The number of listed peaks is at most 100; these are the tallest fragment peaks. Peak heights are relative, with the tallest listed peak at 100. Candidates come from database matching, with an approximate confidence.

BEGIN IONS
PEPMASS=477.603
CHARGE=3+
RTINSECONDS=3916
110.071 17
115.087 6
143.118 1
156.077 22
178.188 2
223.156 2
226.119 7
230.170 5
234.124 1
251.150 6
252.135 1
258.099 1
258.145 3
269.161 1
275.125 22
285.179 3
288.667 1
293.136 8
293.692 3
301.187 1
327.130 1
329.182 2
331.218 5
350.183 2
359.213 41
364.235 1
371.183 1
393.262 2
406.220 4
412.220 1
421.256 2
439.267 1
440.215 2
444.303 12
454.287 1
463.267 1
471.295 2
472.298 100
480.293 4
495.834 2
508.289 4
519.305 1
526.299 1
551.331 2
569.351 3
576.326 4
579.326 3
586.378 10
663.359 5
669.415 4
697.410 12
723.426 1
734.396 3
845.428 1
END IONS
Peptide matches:
1. (tmt)-ELPQASGLLHH | firm, 99%
Modified residues: a TMT 6/10/11-plex tag on the N-terminus; Share of listed intensity explained: 83%; Precursor neutral mass: 1429.787 Da
Matched peaks:
mz,ion
110.071,immonium H
156.077,y(1)
223.156,LH-CO internal
226.119,PQ internal
230.170,tag ion
251.150,LH internal
258.145,SGL internal
275.125,y(2)-H2O
288.667,y(5)++
293.136,y(2)
329.182,ASGL internal
331.218,a(1)
359.213,b(1)
364.235,LLH internal
406.220,y(3)
421.256,GLLH internal
444.303,a(2)
454.287,b(2)-H2O
472.298,b(2)
519.305,y(4)
569.351,b(3)
576.326,y(5)
663.359,y(6)
669.415,a(4)
697.410,b(4)
734.396,y(7)
845.428,y(8)-NH3

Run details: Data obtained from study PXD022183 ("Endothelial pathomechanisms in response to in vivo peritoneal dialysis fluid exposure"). The specimen is from Homo sapiens. Micro-dissected arteriolar rings lysed in urea/thiourea/CHAPS buffer, FASP tryptic digestion, TMT 10-plex labelling, pooled, high-pH reverse-phase offline fractionation, low-pH nano-LC-MS/MS with data-dependent top-15 HCD on Orbitrap. Proteins were subjected to digestion with trypsin. The fragmentation method was HCD, and the measurements were made on Q Exactive.